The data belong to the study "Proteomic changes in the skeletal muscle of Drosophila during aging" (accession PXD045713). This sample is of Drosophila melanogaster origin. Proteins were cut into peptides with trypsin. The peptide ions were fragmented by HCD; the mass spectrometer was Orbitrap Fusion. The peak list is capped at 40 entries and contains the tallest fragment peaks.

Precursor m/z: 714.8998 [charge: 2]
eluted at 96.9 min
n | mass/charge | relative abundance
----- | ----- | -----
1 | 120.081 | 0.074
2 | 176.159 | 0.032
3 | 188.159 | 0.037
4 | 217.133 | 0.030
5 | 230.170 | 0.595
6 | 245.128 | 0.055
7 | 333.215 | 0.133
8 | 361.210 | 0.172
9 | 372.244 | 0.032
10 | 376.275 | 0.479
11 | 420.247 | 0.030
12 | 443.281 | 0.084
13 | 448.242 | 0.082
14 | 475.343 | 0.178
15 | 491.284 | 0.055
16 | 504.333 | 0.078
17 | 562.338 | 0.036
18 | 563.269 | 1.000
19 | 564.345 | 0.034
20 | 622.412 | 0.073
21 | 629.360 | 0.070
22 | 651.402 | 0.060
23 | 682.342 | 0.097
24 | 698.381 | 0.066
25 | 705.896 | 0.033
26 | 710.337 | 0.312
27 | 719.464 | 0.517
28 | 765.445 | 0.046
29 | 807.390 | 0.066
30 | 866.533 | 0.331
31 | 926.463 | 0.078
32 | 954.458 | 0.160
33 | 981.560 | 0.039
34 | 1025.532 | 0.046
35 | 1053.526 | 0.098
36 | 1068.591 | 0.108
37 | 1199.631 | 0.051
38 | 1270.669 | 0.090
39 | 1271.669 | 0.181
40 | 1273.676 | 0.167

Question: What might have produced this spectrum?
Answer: (tmt)-MSDFPFVK(tmt)
Assignment confidence: 99%

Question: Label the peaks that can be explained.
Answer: 376.28 y1; 475.34 y2; 622.41 y3; 719.46 y4; 866.53 y5; 981.56 y6; 491.28 y6++; 1068.59 y7; 361.21 b1; 448.24 b2; 563.27 b3; 710.34 b4; 807.39 b5; 954.46 b6; 1053.53 b7; 333.22 a1; 420.25 a2; 682.34 a4; 926.46 a6; 1025.53 a7; 705.90 prec-H2O++; 217.13 internal FP-CO; 245.13 internal FP; 120.08 immonium F; 230.17 intact tag
Likely co-fragmented peptide: (tmt)-AAAWSIGSDGSFNFQK(tmt), 3+, precursor 715.38. Ions: 372.24 b2; 443.28 b3; 504.33 y2; 629.36 b4; 651.40 y3; 765.45 y4